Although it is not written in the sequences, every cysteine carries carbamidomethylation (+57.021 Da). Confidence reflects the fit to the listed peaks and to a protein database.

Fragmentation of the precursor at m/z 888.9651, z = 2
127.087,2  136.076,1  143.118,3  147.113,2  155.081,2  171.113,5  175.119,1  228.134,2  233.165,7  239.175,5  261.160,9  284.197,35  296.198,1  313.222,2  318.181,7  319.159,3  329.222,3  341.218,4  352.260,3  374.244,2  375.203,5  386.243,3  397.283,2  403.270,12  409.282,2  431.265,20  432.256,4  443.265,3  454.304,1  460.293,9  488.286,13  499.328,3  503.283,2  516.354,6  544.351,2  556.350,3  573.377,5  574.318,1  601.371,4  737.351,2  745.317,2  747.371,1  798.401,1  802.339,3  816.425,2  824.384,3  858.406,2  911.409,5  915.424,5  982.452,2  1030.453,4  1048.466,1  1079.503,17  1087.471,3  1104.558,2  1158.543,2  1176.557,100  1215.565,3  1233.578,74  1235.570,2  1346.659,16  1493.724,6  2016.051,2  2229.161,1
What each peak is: y1 = 147.113; y3 = 319.159; y5 = 503.283; y6 = 574.318; y7 = 737.351; y8 = 824.384; y9 = 911.409; y10 = 982.452; y11 = 1079.503; y12 = 1176.557; y13 = 1233.578; y14 = 1346.659; y15 = 1493.724; y15^2 = 747.371; b2 = 171.113; b3 = 284.197; b4 = 431.265; b5 = 544.351; b6 = 601.371; y12-H2O = 1158.543; y13-H2O = 1215.565; a2 = 143.118; a4 = 403.270; a5 = 516.354; a6 = 573.377; GP-CO internal = 127.087; GP internal = 155.081; IF-CO internal = 233.165; IF internal = 261.160; FLG internal = 318.181; IIF internal = 374.244
Suggested sequence: GIIFLGPPASSM(diox)AALGDK
P(correct): 90%
Modifications: dioxidation on M12 | Theoretical neutral mass: 1775.9128 Da | Backbone bonds with an ion: 14 of 17 | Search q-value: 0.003

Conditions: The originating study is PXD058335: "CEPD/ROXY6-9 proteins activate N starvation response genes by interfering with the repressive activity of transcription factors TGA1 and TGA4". The sample derives from Arabidopsis thaliana. The sample: strain: Col-0; material: root; treatment: biotin 150 µM, 1 h; extract: streptavidin pull-down of biotinylated proteins. Cleaved with trypsin. The mass spectrometer was Q Exactive HF. Multiply charged fragments may be listed at their singly charged m/z, since the data were charge-deconvoluted.